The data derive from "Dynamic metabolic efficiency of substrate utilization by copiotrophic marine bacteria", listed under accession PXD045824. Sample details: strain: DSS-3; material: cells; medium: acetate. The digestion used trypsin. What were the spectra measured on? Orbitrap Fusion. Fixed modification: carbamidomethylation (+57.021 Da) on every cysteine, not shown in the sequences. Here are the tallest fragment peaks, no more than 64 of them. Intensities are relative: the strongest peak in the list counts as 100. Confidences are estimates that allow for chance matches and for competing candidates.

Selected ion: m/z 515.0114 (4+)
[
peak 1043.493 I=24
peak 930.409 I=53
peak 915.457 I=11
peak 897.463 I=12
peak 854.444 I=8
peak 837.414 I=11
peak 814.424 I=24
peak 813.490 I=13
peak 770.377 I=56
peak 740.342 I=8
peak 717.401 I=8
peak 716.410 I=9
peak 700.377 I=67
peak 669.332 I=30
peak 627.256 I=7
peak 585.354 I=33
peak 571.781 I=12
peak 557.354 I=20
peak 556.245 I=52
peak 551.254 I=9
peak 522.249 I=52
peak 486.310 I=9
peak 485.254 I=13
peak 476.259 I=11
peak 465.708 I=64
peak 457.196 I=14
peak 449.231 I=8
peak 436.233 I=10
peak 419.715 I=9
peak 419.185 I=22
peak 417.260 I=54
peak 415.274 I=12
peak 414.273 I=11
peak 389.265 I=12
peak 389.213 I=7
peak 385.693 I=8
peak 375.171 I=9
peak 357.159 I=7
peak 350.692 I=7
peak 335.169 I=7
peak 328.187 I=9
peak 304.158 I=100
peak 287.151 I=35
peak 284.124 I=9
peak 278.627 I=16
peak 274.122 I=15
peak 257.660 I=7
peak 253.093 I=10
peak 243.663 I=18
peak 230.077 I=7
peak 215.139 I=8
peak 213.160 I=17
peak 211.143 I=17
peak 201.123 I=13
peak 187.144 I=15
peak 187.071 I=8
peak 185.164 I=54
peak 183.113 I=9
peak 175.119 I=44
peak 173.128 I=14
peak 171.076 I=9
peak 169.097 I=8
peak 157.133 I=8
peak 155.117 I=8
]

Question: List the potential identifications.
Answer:
#1 FRLPADNTVICTLHDER (very strong)

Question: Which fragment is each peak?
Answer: 175.119 y1 +R, 304.158 y2 +E, 419.185 y3 +D, 556.245 y4 +H, 278.627 y4(2+), 669.332 y5 +L, 335.169 y5(2+), 770.377 y6 +T, 385.693 y6(2+), 930.409 y7 +C, 465.708 y7(2+), 1043.493 y8 +I, 522.249 y8(2+), 571.781 y9(2+) +V, 417.260 b3 +FRL, 257.660 b4(2+) +P, 585.354 b5 +A, 700.377 b6 +D, 350.692 b6(2+), 814.424 b7 +N, 457.196 y7-NH3(2+), 287.151 b2-NH3, 897.463 b8-H2O, 449.231 b8-H2O(2+), 389.265 a3, 557.354 a5, 169.097 internal PA, 173.128 internal TV-CO, 183.113 internal TV-H2O, 185.164 internal VI-CO, 187.071 internal AD, 187.144 internal TL-CO, 201.123 internal TV, 211.143 internal LP, 213.160 internal VI, 215.139 internal TL, 230.077 internal DN, 253.093 internal HD, 274.122 internal IC, 284.124 internal PAD, 357.159 internal ICT-H2O, 375.171 internal ICT

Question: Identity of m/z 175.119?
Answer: m/z 175.119, ion y1, the last residue (R), charge 1+.